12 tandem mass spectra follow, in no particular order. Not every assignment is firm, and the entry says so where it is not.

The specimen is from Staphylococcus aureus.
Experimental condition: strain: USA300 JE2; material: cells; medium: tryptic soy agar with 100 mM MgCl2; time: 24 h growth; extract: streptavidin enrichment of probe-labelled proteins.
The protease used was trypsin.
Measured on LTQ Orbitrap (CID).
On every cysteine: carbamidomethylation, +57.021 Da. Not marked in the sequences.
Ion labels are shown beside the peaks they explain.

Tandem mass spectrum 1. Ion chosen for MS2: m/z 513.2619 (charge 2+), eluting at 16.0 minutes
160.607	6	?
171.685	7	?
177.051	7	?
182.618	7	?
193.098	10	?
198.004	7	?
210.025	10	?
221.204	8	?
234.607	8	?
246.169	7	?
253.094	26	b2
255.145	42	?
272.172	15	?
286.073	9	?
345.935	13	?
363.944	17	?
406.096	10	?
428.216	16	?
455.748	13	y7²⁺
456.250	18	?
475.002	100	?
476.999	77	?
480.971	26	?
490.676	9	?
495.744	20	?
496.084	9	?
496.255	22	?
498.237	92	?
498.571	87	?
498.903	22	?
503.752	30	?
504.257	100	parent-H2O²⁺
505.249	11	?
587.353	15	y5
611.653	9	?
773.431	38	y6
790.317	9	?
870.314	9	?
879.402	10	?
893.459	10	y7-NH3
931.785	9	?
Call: DHWQQALK
Estimated confidence: likely, 80%
Lower-ranked matches: -

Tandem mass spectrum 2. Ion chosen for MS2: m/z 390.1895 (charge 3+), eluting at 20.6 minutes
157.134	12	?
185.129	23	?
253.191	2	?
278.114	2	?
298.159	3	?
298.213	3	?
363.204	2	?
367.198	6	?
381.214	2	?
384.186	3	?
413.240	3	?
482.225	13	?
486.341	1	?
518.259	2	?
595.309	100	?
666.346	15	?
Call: unidentified

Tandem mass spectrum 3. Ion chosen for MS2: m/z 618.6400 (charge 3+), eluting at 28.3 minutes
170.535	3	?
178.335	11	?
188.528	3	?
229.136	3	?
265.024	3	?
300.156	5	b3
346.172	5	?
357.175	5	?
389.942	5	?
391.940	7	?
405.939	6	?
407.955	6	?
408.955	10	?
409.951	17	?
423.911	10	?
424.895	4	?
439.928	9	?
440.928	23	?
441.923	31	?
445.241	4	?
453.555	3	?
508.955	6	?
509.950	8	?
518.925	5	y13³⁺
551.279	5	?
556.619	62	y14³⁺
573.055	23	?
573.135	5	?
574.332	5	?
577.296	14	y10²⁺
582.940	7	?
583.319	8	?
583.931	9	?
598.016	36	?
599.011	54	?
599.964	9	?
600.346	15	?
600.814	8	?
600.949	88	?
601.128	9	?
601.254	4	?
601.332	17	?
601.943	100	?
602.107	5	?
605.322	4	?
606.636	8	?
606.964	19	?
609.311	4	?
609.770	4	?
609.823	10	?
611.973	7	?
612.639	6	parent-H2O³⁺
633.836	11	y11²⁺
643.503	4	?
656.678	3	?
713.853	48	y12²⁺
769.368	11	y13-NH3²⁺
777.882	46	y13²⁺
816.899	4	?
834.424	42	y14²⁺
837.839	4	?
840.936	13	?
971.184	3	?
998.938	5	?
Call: GELQCIGATTLDEYRK
Estimated confidence: likely, 70%
Lower-ranked matches: -

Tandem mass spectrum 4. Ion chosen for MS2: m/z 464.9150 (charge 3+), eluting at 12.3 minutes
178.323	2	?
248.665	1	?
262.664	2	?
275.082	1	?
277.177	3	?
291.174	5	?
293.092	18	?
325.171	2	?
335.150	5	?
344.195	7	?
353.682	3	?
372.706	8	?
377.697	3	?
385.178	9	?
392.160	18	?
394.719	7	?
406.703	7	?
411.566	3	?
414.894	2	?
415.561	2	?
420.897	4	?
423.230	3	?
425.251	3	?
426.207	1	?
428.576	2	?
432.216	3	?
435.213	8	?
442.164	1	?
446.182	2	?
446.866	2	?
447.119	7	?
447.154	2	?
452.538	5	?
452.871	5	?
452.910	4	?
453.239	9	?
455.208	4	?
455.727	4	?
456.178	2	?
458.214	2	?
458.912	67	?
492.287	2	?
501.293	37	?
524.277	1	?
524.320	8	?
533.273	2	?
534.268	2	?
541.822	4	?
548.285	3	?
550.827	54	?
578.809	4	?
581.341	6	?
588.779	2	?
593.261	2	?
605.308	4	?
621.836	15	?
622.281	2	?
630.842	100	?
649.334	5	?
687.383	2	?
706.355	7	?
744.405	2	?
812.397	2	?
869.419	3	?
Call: not identified

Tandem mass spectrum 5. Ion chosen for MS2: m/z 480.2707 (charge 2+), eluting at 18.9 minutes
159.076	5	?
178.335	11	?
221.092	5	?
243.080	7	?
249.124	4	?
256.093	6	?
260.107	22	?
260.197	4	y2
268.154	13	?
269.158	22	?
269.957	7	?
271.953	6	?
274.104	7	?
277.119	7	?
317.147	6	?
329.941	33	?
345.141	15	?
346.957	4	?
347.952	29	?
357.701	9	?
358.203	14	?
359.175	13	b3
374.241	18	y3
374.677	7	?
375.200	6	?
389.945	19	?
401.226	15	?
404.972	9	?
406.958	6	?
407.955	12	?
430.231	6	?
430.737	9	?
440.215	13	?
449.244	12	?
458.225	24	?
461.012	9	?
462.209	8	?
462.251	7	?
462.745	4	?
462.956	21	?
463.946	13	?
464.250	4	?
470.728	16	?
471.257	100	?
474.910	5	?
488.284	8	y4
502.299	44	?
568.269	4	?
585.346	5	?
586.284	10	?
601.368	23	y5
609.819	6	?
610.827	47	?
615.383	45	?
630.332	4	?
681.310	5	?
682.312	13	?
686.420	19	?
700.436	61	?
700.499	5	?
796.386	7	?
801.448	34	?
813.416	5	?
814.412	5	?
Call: MNLLNNLK
Estimated confidence: likely, 75%
Lower-ranked matches: -

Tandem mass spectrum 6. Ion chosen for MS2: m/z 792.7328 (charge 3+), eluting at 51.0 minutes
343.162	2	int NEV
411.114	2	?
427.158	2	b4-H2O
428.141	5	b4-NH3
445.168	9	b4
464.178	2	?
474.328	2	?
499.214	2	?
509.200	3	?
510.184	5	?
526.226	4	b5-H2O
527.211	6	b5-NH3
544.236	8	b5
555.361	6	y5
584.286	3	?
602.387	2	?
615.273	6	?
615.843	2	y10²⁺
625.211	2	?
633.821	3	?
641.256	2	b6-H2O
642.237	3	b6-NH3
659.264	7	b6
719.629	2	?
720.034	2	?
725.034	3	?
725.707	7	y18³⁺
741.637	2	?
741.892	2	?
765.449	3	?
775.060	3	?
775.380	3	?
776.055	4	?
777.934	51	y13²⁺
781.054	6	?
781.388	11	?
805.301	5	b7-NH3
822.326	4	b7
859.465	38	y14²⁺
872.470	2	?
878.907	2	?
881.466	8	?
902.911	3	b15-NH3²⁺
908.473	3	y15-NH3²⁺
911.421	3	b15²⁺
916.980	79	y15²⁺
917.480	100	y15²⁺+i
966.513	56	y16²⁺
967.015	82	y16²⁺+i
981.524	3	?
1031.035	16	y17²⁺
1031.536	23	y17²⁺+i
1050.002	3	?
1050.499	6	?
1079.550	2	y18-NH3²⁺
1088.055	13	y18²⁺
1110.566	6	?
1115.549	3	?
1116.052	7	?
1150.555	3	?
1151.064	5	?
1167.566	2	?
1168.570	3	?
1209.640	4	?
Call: SNNEVDYPNLMFHFLPIAVR
Estimated confidence: very likely, 90%
Lower-ranked matches: -
Formula: C109H162N28O30S
Precursor mass error: +1.4 ppm
Explained intensity: 80%

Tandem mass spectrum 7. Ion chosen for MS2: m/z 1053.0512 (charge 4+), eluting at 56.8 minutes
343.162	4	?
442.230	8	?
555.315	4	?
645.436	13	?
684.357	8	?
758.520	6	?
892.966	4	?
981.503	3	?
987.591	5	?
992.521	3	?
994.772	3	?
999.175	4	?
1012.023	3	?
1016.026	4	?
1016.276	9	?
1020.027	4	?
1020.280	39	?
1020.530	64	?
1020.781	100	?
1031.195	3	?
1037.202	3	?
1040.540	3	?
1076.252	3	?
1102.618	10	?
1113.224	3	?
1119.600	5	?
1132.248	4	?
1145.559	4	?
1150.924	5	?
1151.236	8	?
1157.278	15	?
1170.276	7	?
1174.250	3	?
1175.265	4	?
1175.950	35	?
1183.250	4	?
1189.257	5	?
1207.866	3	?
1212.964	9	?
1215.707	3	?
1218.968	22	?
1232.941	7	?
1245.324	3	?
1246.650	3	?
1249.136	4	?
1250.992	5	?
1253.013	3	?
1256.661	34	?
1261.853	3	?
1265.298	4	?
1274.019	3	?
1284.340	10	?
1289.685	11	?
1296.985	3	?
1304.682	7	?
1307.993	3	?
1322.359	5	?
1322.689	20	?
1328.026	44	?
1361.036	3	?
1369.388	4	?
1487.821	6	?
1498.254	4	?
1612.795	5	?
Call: no peptide assigned

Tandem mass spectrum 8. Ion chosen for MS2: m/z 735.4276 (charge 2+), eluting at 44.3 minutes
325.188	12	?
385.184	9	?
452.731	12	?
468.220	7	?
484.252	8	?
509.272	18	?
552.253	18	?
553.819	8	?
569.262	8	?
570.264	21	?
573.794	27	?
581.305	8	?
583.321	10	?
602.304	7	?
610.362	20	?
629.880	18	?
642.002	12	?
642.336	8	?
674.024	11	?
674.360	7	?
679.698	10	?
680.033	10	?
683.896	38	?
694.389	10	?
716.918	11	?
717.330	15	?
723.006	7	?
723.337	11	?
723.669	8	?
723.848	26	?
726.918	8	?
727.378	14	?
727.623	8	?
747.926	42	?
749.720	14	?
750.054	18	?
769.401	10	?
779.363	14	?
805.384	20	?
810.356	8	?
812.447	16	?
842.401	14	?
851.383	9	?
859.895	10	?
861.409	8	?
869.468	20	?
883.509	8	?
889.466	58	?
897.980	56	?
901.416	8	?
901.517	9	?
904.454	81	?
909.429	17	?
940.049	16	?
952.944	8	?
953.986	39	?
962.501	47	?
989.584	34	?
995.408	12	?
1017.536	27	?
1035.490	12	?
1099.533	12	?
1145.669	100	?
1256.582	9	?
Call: unidentified

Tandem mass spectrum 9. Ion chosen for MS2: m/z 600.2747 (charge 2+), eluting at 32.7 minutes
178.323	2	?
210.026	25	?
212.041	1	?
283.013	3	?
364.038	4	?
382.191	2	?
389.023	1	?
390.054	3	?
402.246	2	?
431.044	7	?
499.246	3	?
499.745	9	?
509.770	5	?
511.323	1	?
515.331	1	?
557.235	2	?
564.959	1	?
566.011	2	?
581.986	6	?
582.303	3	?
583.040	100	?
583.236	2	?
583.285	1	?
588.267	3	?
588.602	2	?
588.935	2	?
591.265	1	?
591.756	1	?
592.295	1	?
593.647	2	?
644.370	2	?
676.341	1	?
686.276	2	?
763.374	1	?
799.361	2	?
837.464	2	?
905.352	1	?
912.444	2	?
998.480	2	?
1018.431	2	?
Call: not identified

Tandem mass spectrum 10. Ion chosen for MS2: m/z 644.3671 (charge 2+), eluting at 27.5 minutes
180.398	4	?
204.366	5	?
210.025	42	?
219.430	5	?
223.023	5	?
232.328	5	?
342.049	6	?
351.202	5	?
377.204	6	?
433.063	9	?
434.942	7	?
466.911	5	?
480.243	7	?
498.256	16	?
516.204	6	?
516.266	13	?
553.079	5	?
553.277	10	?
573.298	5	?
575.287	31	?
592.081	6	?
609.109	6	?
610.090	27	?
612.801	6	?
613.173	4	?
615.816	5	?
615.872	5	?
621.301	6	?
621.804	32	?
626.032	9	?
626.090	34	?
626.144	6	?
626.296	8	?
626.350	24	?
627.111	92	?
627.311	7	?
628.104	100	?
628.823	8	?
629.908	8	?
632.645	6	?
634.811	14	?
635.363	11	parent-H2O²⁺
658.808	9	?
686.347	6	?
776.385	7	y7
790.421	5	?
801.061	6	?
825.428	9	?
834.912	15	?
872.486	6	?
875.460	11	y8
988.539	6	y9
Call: VSIIVQTAETAR
Estimated confidence: likely, 70%
Lower-ranked matches: -

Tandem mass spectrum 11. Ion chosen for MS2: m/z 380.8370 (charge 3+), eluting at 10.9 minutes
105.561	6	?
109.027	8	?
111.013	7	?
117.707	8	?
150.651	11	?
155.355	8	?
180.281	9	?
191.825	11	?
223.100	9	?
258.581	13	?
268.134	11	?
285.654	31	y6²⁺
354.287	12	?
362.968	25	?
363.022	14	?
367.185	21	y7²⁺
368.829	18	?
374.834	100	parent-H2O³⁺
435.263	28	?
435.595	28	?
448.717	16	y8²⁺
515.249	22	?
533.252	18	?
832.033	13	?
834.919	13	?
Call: EDYYATGGHK
Estimated confidence: likely, 65%
Lower-ranked matches: -

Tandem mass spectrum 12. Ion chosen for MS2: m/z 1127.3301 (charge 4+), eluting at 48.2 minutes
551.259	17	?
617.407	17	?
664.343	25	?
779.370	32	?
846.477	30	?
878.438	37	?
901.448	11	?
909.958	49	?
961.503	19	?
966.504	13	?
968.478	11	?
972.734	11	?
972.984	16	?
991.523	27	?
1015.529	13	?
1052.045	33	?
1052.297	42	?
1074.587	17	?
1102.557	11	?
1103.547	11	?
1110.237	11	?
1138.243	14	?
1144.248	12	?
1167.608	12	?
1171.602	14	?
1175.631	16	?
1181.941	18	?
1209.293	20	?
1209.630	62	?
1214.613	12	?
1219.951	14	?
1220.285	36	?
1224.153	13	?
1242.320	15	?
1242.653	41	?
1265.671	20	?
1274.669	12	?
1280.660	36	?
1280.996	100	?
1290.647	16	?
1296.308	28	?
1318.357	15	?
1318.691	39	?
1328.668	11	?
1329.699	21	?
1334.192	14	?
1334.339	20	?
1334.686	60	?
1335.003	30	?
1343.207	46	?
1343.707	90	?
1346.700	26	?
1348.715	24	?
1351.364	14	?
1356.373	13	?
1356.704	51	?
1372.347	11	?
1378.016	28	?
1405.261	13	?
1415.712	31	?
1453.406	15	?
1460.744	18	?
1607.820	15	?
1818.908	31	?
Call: unidentified